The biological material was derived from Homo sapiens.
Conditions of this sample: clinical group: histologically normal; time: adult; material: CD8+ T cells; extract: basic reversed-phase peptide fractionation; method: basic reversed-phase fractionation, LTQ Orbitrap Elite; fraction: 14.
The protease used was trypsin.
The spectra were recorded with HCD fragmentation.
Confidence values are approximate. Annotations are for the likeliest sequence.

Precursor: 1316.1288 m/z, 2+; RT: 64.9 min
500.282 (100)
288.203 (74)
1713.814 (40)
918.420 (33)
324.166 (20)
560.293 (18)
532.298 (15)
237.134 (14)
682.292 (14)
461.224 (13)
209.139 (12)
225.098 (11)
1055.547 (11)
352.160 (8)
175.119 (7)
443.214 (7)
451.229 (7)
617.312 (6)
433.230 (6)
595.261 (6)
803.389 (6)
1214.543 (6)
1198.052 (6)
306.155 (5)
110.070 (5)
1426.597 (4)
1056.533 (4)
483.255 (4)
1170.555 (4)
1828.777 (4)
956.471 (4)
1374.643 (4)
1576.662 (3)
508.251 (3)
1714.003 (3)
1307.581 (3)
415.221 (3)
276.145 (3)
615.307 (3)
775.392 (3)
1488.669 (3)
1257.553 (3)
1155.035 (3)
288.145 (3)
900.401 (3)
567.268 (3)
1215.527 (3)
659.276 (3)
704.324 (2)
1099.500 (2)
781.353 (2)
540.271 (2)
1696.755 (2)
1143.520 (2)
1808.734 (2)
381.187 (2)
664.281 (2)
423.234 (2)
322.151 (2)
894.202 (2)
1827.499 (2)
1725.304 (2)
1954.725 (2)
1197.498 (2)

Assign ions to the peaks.
y1 175.119 | y2 288.203 | y4 500.282 | y5 615.307 | y8 956.471 | y9 1055.547 | y10 1170.555 | y12 1374.643 | y15 1713.814 | y21++ 1198.052 | b2 237.134 | b3 324.166 | b4 461.224 | b5 560.293 | b6 617.312 | b7 803.389 | b8 918.420 | b10 1143.520 | b11 1257.553 | b14 1576.662 | y4-NH3 483.255 | b3-H2O 306.155 | b4-H2O 443.214 | b8-H2O 900.401 | a2 209.139 | a4 433.230 | a5 532.298 | a7 775.392 | SH internal 225.098 | SHVG internal 381.187 | VSHV internal 423.234 | PQNGFD internal 659.276 | immonium H 110.070

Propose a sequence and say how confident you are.
HVSHVGWDPQNGFDVNNLDPDLR
Estimated probability: 0.99
Runners-up: nothing close

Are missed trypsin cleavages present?
None were missed.

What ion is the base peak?
m/z 500.282: y4, the last 4 residues (PDLR), charge 1+.